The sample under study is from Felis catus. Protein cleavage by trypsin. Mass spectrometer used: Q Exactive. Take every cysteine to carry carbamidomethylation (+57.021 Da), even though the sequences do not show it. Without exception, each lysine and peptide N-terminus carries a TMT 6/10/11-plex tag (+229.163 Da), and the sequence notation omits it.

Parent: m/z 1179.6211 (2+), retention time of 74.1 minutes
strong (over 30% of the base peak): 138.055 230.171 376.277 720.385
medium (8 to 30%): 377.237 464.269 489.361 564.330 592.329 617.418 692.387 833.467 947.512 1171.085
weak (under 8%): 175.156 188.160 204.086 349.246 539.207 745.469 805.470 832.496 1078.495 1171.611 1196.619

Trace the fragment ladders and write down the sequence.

Taking the precursor at m/z 1179.6211 with its charge of 2+, we get a neutral mass of 2357.228 Da.

y series, read from the C-terminus, starting from water plus a proton (19.018):
y1 376.277: +357.259 = K(+229.16)
y2 489.361: +113.084 = L/I
y3 617.418: +128.057 = Q
y4 745.469: +128.051 = Q
y5 832.496: +87.027 = S
y(n) 1196.619: +364.123 = an unassigned stretch
Delta mass, final y ion to intact peptide (MH+): 1161.62 = an unassigned stretch

Series: b; read from: N-terminus; start: a proton (1.007):
b1 377.237: +376.230 = F with the terminal +229.16
b2 464.269: +87.032 = S
b3 592.329: +128.060 = Q
b4 720.385: +128.056 = Q
b5 833.467: +113.082 = L/I
b6 947.512: +114.045 = N

Between the cleavages of b 947.512 and y 1196.619, by the precursor mass: 215.11 = an unassigned stretch

The steps fix FSQQLN<gap 215.11><gap 364.123>SQQLK, where a mass stands for residues that they leave open. Read L as L or I.

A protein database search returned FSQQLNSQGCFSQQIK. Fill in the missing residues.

215.11 = SQ (calculated 215.091)
364.123 = GC(+57.02)F (calculated 364.121)
The peptide's calculated mass is 2357.220 Da.

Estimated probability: 0.99
Assigned peaks: 376.277 is y1, 489.361 is y2, 617.418 is y3, 745.469 is y4, 832.496 is y5, 1196.619 is y8, 377.237 is b1, 464.269 is b2, 592.329 is b3, 720.385 is b4, 833.467 is b5, 947.512 is b6, 349.246 is a1, 564.330 is a3, 692.387 is a4, 805.470 is a5, 1171.085 is prec-NH3^2, 230.171 is intact tag